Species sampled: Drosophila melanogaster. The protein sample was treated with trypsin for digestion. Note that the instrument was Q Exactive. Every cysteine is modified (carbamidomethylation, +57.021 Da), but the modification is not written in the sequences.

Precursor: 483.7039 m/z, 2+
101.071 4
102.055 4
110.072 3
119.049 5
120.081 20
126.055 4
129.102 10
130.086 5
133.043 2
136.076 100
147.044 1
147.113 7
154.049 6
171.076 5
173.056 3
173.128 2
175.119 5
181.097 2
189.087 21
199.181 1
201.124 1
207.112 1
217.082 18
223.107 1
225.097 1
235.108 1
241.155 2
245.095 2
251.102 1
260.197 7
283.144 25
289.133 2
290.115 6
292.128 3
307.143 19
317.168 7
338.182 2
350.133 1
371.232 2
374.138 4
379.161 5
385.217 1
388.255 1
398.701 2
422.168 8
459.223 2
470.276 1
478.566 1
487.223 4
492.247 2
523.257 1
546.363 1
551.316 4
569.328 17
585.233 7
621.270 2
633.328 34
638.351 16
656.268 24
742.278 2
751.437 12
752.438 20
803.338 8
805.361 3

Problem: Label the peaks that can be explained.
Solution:
  147.11 y1
  307.14 y2
  422.17 y3
  585.23 y4
  656.27 y5
  803.34 y6
  129.10 y1-H2O
  130.09 y1-NH3
  289.13 y2-H2O
  290.12 y2-NH3
  283.14 a2
  207.11 int. AY-CO
  235.11 int. AY
  350.13 int. AYD
  120.08 F immonium
  133.04 C(cam) immonium
  136.08 Y immonium

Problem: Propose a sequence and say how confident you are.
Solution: YFAYDCK (prob. 99%)
Looks chimeric with: SEISYQIK (2+), giving b2 217.08, y2 260.20, y3 388.26, y4 551.32, y5 638.35, y6 751.44